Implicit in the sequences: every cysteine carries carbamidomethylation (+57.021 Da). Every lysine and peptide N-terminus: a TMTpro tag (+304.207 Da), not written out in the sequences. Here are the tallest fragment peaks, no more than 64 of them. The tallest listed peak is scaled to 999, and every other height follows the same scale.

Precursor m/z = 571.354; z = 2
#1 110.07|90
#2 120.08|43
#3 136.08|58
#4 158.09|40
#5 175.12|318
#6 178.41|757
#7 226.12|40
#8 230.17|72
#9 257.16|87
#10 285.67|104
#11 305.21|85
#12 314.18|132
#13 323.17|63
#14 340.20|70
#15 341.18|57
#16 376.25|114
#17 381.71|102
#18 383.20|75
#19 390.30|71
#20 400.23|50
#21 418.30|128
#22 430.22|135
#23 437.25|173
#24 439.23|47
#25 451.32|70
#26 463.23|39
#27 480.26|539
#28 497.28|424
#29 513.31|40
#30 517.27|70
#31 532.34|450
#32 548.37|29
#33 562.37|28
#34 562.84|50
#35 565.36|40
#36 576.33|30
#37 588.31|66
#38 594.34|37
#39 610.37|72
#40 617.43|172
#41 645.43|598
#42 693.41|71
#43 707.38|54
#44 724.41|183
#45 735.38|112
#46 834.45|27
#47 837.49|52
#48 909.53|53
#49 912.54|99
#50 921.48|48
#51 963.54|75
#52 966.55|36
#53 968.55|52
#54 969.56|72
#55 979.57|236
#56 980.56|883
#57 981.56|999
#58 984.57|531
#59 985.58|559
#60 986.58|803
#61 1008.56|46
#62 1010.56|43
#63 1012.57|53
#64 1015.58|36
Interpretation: INIPPQR
Chance of being right: 0.99
PTMs: only the fixed ones | Elemental formula: C45[13C]7H89N13[15N]2O13 | Monoisotopic mass: 1140.6940 Da | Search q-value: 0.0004 | Source protein: Ras GTPase-activating protein-binding protein 1 (G3BP1, Q13283) | Residues: 308-314 | Species: Homo sapiens
Assigned peaks: y1-NH3 = 158.09; y1 = 175.12; intact tag = 305.21; PPQ internal = 323.17; y3-NH3 = 383.20; a1 = 390.30; y3 = 400.23; b1 = 418.30; y4-NH3 = 480.26; y4 = 497.28; b2 = 532.34; precursor-NH3++ = 562.84; y5 = 610.37; a3 = 617.43; b3 = 645.43; y6-NH3 = 707.38; y6 = 724.41

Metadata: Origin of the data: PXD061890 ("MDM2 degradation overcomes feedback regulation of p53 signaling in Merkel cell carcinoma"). organism=Homo sapiens. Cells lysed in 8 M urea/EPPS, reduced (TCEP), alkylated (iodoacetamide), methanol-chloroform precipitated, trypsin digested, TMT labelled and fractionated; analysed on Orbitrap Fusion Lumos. Enzyme used for proteolysis: trypsin. The peptide ions were fragmented by HCD; the mass spectrometer was Orbitrap Fusion Lumos.